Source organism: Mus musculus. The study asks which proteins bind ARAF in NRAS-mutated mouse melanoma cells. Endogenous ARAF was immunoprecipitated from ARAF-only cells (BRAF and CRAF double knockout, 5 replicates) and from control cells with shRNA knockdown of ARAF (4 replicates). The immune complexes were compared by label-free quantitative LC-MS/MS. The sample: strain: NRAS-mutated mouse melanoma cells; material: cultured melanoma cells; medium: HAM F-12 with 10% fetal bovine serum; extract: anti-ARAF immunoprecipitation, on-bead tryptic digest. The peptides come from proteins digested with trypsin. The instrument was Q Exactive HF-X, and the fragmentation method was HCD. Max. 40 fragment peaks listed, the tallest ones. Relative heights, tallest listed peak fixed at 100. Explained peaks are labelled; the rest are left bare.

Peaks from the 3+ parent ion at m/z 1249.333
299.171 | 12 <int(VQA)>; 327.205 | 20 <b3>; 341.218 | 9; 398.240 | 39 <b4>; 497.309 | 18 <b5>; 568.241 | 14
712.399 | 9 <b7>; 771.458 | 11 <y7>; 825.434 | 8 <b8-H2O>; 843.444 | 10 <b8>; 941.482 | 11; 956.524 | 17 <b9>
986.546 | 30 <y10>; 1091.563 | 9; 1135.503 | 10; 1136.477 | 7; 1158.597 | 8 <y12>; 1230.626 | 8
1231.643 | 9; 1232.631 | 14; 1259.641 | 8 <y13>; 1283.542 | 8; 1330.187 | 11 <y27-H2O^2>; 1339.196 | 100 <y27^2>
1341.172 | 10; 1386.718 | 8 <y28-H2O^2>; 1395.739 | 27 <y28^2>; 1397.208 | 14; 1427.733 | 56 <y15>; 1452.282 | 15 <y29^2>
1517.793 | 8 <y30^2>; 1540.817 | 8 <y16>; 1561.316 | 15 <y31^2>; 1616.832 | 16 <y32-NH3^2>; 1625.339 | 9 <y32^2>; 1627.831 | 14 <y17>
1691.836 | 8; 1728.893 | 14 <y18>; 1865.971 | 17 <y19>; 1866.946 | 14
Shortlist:
#1 VVQAVQSMLLPQEGSLSIHTSLPATGDGSAPVMAVVR (0.90)
Chemical formula: C162H273N45O52S2
Theoretical neutral mass: 3744.9543 Da
Matched intensity: 78%
Cleavages seen: 17 of 36
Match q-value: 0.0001
Species: Mus musculus
Residues whose order the peaks leave open: V1-Q3, P11-I18, P23-A24, G26-D27, G28-A30, P31-R37